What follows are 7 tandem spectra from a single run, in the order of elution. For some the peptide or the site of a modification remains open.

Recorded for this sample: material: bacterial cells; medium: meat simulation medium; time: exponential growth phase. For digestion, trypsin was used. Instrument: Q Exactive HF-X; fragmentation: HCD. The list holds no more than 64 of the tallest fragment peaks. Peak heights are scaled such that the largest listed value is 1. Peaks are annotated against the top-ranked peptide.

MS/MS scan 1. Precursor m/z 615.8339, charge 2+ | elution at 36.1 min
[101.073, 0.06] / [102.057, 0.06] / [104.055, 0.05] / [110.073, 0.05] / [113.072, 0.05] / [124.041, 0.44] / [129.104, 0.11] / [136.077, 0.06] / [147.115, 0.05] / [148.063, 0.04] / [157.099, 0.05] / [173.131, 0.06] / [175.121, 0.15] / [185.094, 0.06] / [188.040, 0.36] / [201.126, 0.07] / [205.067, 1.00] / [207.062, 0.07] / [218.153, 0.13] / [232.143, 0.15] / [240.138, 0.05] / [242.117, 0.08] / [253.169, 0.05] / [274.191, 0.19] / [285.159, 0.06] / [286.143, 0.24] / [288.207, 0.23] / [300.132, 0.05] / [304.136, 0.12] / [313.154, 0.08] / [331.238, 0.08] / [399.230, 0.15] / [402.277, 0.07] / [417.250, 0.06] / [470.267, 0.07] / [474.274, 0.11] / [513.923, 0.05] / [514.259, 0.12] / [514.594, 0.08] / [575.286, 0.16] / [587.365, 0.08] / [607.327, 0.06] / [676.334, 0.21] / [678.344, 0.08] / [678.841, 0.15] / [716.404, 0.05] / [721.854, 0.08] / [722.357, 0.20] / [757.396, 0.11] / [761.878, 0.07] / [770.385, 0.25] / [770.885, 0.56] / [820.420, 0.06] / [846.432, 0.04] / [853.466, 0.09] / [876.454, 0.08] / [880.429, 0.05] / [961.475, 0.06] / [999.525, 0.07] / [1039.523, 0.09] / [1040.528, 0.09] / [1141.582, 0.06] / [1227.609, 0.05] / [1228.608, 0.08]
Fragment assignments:
y6 676.334
y1 175.121
y2 232.143
y4 474.274
b7 757.396
b10-17 13C 1040.528
b10-17 1039.523
b9 999.525
imm(E) 102.057
y9 961.475
precursor-17^2 607.327
b2-17 253.169
Leading candidate: LRDIGSDLEGR 99%
Further peaks fit a co-eluting peptide: GM(ox)VPSGASTGEHEAVELR (3+, m/z 614.97): b2 205.067, y2 288.207, b3 304.136, y3 417.250, y6 716.404, y7 853.466, y11 1227.609

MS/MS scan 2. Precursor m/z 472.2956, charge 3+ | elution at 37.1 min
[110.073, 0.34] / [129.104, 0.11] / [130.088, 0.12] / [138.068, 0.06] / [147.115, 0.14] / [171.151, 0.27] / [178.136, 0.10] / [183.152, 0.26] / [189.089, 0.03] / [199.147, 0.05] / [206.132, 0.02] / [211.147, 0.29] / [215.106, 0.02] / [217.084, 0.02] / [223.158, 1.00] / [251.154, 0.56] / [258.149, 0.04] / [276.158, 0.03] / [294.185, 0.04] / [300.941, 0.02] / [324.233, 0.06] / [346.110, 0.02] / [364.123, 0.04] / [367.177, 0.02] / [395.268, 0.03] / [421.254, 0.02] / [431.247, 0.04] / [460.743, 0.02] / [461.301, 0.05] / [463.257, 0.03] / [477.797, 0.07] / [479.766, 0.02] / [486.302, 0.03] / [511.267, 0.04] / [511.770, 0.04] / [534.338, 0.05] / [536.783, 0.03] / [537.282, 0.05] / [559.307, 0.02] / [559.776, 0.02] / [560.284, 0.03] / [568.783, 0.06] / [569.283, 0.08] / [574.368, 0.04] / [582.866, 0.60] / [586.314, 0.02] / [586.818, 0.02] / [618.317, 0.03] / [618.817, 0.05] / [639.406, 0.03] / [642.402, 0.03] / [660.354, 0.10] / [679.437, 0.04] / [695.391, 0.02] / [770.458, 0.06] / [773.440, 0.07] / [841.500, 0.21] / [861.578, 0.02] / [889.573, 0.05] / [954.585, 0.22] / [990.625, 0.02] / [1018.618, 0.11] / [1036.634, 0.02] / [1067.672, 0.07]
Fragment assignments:
a2 223.158
y10^2 582.866
b2 251.154
imm(H) 110.073
internal-IP 211.147
internal-IP-28 183.152
y8 954.585
y7 841.500
y1 147.115
y1-17 130.088
y1-18 129.104
y8^2 477.797
y9 1067.672
y6 770.458
internal-IPL 324.233
y9^2 534.338
internal-PLIAQR 679.437
y2-18 258.149
y5 642.402
y11^2 639.406
y4 486.302
y2 276.158
internal-PLIA 395.268
y7^2 421.254
Leading candidate: HIPLIAQRPIEK 99%

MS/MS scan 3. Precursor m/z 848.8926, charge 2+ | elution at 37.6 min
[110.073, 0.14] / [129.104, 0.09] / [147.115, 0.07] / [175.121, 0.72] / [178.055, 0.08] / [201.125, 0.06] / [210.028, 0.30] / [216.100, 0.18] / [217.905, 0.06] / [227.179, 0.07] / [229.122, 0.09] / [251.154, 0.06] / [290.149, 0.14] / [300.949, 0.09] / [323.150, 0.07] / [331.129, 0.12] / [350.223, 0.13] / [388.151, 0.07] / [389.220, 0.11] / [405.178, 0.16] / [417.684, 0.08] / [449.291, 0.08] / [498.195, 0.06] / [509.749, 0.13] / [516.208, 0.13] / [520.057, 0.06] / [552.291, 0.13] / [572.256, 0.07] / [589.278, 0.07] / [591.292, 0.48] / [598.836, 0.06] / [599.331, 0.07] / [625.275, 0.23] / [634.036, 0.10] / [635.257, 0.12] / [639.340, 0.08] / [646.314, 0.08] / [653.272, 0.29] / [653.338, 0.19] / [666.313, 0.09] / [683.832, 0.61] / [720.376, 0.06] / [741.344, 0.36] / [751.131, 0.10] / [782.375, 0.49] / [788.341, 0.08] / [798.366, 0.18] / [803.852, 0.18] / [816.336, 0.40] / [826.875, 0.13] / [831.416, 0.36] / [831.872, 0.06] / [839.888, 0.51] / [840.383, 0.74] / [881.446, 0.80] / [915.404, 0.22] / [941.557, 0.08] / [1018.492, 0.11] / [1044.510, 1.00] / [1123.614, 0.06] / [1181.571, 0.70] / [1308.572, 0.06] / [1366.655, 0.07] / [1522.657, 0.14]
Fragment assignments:
y8 1044.510
y7 881.446
precursor-17^2 840.383
y1 175.121
y9 1181.571
y11^2 683.832
precursor-18^2 839.888
y6 782.375
y9^2 591.292
b7 816.336
y12^2 741.344
b6 653.272
a6 625.275
b8 915.404
y5 653.338
y13^2 798.366
b2 216.100
y2 290.149
imm(H) 110.073
b13 1522.657
b5 516.208
y4 552.291
b6-18 635.257
b3 331.129
y3 389.220
internal-VE 229.122
a7 788.341
y10-18^2 646.314
y11 1366.655
internal-GQH 323.150
b4 388.151
b5-18 498.195
b11 1308.572
internal-VE-28 201.125
Leading candidate: TNDGQHYVETYVDR 99%

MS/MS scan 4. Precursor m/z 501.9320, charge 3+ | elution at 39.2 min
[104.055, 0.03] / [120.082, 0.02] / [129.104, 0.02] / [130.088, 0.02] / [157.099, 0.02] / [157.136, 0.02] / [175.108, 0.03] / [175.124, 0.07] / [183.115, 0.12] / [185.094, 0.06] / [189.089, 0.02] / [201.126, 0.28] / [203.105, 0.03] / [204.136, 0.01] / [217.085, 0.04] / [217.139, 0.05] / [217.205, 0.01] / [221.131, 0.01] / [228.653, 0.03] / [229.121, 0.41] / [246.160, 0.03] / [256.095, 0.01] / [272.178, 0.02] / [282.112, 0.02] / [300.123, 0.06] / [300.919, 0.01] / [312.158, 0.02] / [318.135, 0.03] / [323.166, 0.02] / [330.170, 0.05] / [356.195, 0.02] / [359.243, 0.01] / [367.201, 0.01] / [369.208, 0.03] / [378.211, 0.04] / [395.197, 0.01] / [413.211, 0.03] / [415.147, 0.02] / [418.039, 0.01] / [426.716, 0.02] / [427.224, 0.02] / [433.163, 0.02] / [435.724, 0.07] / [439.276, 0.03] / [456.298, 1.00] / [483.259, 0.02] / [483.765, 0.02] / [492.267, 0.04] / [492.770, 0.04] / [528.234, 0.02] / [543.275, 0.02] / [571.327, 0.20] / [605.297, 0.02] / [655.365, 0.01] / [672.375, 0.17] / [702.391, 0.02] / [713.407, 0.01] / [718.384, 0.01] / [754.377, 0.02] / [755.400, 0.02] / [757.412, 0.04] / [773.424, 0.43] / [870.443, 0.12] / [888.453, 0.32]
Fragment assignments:
imm(M) 104.055
y1-17 130.088
y6 605.297
imm(F) 120.082
y1-18 129.104
y2 204.136
y7 718.384
Leading candidate: FGHM(ox)ALIINGETGK 60%

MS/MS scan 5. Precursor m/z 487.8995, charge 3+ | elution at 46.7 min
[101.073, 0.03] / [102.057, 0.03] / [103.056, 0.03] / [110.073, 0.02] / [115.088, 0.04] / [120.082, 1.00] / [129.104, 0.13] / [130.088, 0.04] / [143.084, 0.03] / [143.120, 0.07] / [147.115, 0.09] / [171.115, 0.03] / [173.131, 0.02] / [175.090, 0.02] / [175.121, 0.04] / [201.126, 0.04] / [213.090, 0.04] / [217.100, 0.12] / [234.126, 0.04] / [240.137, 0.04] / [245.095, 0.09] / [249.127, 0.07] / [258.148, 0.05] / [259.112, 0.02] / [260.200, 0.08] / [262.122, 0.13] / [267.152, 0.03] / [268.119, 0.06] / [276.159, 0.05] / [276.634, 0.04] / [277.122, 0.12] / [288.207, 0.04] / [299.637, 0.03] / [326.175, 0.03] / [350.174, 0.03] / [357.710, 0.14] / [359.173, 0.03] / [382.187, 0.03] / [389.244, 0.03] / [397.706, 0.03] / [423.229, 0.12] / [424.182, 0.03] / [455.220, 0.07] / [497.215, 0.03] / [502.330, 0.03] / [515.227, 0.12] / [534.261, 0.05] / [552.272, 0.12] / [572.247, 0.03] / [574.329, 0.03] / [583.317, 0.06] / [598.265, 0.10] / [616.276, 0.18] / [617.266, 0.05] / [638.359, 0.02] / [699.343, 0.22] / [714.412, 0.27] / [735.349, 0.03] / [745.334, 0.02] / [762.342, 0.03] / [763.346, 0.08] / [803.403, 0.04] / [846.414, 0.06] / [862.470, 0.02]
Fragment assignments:
imm(F) 120.082
y5 699.343
b5 616.276
y1-18 129.104
b4 515.227
internal-FE 277.122
y4 552.272
y3 423.229
b5-18 598.265
y1 147.115
b6 763.346
internal-TF 249.127
y6 846.414
y2-18 258.148
y4-18 534.261
y2 276.159
y1-17 130.088
y5^2 350.174
b4-18 497.215
a1 102.057
b5-18^2 299.637
a6 735.349
b3-18 382.187
b6-18 745.334
internal-FE-18 259.112
Leading candidate: ERNDTFFEFEK 99%

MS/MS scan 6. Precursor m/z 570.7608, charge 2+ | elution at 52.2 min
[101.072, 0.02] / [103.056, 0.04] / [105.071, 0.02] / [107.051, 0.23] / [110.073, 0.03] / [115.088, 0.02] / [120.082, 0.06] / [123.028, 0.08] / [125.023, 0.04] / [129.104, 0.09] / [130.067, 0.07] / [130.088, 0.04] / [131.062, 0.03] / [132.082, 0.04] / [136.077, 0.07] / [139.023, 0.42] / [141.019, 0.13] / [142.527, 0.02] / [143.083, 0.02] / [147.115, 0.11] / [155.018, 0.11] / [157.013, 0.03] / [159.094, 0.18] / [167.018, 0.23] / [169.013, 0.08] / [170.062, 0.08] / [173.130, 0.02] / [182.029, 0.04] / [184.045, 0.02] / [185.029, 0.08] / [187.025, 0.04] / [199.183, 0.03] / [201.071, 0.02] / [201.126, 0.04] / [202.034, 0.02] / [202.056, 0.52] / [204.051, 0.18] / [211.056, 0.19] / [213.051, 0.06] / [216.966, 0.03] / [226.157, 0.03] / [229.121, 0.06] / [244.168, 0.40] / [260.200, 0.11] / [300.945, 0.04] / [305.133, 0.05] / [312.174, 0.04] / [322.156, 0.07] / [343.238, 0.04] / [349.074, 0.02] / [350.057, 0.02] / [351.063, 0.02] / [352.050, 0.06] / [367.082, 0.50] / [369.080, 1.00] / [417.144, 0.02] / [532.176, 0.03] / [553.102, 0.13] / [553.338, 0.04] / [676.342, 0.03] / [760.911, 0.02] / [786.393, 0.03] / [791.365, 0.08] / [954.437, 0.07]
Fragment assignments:
imm(W) 159.094
y1 147.115
y2 260.200
y1-18 129.104
y6 791.365
a2 322.156
y7 954.437
imm(Y) 136.077
y1-17 130.088
y5 676.342
Leading candidate: WYDWDDIK 90%

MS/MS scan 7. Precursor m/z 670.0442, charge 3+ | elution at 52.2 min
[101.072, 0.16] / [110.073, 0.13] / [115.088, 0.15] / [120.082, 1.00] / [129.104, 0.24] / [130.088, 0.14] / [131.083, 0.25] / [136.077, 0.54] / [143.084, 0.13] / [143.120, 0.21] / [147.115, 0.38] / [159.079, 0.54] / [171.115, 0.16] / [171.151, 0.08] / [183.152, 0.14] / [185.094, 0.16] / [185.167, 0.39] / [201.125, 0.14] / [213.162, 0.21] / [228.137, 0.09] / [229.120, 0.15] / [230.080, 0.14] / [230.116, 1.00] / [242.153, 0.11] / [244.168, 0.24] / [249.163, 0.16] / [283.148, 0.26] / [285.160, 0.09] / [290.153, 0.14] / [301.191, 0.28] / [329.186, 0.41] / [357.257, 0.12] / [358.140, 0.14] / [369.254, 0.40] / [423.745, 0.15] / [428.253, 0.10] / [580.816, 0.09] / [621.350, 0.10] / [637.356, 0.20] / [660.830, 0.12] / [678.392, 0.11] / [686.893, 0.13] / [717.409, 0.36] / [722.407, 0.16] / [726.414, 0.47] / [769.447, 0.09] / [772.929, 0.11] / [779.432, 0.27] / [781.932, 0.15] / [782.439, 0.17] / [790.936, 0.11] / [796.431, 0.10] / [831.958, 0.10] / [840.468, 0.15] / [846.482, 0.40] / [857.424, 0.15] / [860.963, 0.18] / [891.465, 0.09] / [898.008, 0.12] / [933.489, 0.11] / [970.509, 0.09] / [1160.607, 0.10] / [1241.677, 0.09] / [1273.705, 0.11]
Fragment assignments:
imm(Y) 136.077
y8 846.482
y1 147.115
y2 244.168
y1-18 129.104
imm(Q) 101.072
y8^2 423.745
b2 230.080
b3 358.140
y1-17 130.088
imm(H) 110.073
y6 678.392
y14^2 769.447
b11-18 1241.677
Leading candidate: DNQLLLTHNLPAGYITPK 90%